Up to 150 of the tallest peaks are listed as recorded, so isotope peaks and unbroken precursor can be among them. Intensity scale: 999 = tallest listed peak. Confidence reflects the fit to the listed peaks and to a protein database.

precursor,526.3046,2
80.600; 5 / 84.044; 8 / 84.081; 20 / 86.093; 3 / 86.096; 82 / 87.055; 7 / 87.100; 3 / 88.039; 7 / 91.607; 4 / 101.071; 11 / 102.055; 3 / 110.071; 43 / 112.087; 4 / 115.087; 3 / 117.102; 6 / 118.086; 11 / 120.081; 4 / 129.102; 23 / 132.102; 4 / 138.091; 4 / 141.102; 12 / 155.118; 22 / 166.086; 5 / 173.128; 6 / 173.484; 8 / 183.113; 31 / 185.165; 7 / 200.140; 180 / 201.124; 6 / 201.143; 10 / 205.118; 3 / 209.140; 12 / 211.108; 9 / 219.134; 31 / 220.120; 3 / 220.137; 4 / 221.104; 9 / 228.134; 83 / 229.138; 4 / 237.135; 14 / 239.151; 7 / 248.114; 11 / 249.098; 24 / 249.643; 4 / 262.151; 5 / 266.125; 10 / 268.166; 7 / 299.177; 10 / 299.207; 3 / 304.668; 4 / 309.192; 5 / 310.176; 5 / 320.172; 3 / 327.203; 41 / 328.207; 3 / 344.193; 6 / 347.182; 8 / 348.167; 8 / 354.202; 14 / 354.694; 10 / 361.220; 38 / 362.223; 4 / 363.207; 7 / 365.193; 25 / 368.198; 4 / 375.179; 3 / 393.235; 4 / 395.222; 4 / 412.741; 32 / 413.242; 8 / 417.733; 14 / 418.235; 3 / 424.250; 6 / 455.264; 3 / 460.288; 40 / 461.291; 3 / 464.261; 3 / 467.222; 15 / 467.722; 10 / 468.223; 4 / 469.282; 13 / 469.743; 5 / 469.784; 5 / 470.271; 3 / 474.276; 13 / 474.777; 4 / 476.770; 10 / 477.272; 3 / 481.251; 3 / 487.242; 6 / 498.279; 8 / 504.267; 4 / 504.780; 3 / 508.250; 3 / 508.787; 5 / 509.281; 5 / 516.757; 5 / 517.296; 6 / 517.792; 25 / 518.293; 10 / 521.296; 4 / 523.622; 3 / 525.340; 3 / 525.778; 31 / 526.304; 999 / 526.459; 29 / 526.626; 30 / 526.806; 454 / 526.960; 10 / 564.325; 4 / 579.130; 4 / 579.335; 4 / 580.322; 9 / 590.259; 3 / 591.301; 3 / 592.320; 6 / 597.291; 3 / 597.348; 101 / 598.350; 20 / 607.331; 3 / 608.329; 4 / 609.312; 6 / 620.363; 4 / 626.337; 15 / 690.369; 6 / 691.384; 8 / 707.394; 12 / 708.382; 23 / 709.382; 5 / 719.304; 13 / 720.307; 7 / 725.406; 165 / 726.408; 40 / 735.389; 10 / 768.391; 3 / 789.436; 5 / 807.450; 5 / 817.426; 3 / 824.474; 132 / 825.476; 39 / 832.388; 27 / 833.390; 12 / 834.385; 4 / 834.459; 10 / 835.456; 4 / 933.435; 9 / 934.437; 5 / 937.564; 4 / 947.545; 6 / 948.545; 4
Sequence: NLVQHVRSV
Probability correct: 99%
Modifications: none; Molecular formula: C45H78N16O13; Calculated monoisotopic mass: 1050.5934 Da; Precursor error: +1.2 ppm; Intensity explained: 80%; Bonds covered: 8 of 8; From protein: Zinc finger homeobox protein 4 (ZFHX4, Q86UP3); Organism: Homo sapiens; Observed mass: 1050.595 Da
Identified fragments: y1+ (118.086), y2+ (205.118), y3+ (361.220), y4+ (460.288), y5+ (597.348), y5++ (299.177), y6+ (725.406), y6++ (363.207), y7+ (824.474), y7++ (412.741), y8+ (937.564), y8++ (469.282), b2+ (228.134), b3+ (327.203), b4+ (455.264), b5+ (592.320), b6+ (691.384), b7++ (424.250), y3-NH3+ (344.193), y5-H2O+ (579.335), y5-NH3+ (580.322), y6-H2O+ (707.394), y6-NH3+ (708.382), y6-H2O++ (354.202), y6-NH3++ (354.694), y7-NH3+ (807.450), b2-NH3+ (211.108), b3-H2O+ (309.192), b3-NH3+ (310.176), a1+ (87.055), a2+ (200.140), a3+ (299.207), a5+ (564.325), parent-H2O++ (517.296), parent-NH3++ (517.792), parent++ (526.304), internal HV-CO (209.140), internal HV (237.135), internal QH (266.125), internal VQH (365.193), internal HVR (393.235), internal VQHV (464.261), internal QHVR (521.296), immonium Q-NH3 (84.044), immonium L/I (86.096), immonium Q (101.071), immonium H (110.071), immonium R-NH3 (112.087), immonium L/I 13C (87.100), a2+ 13C (201.143), b2+ 13C (229.138), b3+ 13C (328.207), y3+ 13C (362.223), y7++ 13C (413.242), y4+ 13C (461.291), y8++ 13C (469.784), parent-NH3++ 13C (518.293), parent++ 13C (526.806), y5+ 13C (598.350), y6-NH3+ 13C (709.382), y6+ 13C (726.408), y7+ 13C (825.476)

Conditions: The sample derives from Homo sapiens. Undigested sample; no protease applied. For these measurements the instrument was Orbitrap Fusion and fragmentation was done by HCD.